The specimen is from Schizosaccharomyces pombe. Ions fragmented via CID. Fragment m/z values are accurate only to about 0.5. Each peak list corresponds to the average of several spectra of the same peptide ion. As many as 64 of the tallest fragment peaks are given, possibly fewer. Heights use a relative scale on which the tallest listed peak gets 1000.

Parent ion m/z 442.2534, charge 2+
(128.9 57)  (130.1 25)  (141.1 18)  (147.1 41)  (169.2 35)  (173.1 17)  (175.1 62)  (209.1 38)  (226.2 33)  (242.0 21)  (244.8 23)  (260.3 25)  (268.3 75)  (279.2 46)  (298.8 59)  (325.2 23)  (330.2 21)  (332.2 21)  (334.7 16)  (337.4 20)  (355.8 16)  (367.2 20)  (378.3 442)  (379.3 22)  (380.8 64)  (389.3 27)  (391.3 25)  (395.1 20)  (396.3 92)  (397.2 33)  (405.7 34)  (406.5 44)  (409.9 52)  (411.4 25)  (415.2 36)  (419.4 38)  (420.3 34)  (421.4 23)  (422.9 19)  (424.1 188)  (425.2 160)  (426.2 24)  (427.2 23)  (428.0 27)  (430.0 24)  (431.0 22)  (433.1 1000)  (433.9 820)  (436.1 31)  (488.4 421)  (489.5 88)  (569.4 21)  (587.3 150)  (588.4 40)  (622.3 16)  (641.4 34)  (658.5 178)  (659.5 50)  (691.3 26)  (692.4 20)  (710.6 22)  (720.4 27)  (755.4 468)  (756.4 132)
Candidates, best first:
  KPAVPSER (confident)
Modified residues: none | Elemental formula: C38H66N12O12 | Monoisotopic mass: 882.4923 Da | Intensity explained: 58% | From protein: U1 snRNP-associated protein usp107 (usp107, Q8WZK0) | Species: Schizosaccharomyces pombe | Residues the ladder does not order: S6-E7
Assignments: 433.1: parent-18(2+); 755.4: y7; 378.3: y7(2+) or b4-18; 488.4: y4; 658.5: y6; 587.3: y5; 756.4: y7 isotope; 396.3: b4; 489.5: y4 isotope; 175.1: y1; 659.5: y6 isotope; 279.2: b3-18; 588.4: y5 isotope; 209.1: b2-17; 226.2: b2; 397.2: b4 isotope; 691.3: b7-18; 391.3: y3; 569.4: y5-18